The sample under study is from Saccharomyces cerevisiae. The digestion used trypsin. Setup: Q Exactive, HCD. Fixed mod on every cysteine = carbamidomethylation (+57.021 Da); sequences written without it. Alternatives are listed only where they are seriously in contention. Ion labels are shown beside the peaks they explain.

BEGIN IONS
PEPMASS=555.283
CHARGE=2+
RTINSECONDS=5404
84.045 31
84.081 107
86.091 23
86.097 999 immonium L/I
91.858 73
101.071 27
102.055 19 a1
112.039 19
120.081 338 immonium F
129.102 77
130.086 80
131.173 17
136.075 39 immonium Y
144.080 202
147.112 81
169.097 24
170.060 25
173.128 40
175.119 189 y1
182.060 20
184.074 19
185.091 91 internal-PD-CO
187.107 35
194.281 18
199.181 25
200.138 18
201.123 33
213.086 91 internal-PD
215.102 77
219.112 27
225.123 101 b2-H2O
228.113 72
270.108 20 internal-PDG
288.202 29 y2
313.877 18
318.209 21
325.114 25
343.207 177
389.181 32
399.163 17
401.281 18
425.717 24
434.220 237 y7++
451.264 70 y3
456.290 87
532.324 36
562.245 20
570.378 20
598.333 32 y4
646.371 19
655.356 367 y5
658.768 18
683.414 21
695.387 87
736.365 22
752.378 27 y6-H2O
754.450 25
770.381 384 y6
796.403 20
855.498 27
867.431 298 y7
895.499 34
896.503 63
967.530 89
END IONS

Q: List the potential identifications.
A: {"[Acetyl]-SLPDGFYIR": "almost certain"}